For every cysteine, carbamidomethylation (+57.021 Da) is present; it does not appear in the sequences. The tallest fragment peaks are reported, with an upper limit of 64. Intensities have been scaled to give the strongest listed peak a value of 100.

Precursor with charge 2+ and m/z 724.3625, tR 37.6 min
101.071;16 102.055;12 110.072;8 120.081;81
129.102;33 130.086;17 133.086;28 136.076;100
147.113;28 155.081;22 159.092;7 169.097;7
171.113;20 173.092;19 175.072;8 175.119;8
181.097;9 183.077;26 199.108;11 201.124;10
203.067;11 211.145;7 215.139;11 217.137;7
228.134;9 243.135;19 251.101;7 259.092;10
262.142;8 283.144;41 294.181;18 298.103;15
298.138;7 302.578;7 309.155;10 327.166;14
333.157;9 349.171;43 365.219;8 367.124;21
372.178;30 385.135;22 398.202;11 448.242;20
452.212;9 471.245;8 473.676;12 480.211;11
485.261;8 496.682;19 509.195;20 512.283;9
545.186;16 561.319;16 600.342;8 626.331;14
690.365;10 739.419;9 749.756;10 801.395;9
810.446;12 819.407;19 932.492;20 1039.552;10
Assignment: EADSLIEELVSDK
Probability: 99%
Calculated monoisotopic mass: 1446.7090 Da; Mass error: +1.0 ppm; Cleavages seen: 8 of 12; Species: Plasmodium falciparum; Observed mass: 1446.710 Da; Residues the ladder does not order: E1-L5
Ion assignments:
y1+ 147.113
y2+ 262.142
y3+ 349.171
y4+ 448.242
y5+ 561.319
y6+ 690.365
y7+ 819.407
y8+ 932.492
y1-H2O+ 129.102
y1-NH3+ 130.086
y7-H2O+ 801.395
b2-H2O+ 183.077
b3-H2O+ 298.103
b4-H2O+ 385.135
a1+ 102.055
a2+ 173.092
internal-IEE 372.178
internal-EELV 471.245
internal-LIEE 485.261

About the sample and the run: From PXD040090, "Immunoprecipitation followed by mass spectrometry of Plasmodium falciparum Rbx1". Organism of origin: Plasmodium falciparum 3D7. The sample: genotype: episomal PfRbx1-myc expression; treatment: Myc-Trap immunoprecipitation; extract: anti-Myc immunoprecipitate eluate. The protease used was trypsin. Acquired on Q Exactive HF with HCD.